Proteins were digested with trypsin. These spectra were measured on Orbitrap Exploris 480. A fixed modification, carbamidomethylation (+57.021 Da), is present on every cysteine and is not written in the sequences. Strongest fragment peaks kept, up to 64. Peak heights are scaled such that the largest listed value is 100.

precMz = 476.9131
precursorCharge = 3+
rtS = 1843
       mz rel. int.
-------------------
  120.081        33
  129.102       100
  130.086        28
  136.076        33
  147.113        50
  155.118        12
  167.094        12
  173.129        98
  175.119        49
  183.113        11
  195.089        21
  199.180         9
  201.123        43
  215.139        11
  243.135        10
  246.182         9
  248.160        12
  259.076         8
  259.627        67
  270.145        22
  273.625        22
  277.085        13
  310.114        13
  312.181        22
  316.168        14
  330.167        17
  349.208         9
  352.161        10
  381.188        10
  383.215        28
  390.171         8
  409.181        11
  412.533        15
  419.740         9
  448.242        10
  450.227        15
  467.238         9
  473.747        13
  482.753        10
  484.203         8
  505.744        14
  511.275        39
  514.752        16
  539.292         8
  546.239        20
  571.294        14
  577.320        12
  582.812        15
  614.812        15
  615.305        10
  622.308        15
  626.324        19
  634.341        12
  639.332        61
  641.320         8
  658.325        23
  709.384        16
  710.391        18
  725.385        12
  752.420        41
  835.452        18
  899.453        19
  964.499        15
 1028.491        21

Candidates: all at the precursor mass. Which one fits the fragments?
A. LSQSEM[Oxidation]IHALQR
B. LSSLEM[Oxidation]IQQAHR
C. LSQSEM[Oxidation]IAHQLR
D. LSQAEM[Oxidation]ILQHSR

Answer: B

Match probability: 99%
Ions assigned: 173.129 a2, 175.119 y1, 183.113 b2-H2O, 201.123 b2, 215.139 internal LE-CO, 243.135 internal LE, 259.076 internal EM[Oxidation]-H2O, 270.145 b3-H2O, 277.085 internal EM[Oxidation], 312.181 y2, 330.167 internal SLE, 383.215 y3, 390.171 internal LEM[Oxidation], 450.227 y7^2, 482.753 y8-CH4SO^2, 505.744 y8-H2O^2, 511.275 y4, 514.752 y8^2, 539.292 y9-CH4SO^2, 571.294 y9^2, 582.812 y10-CH4SO^2, 614.812 y10^2, 622.308 y5-NH3, 626.324 y11-CH4SO^2, 639.332 y5, 658.325 y11^2, 752.420 y6, 835.452 y7-CH4SO, 899.453 y7, 964.499 y8-CH4SO, 1028.491 y8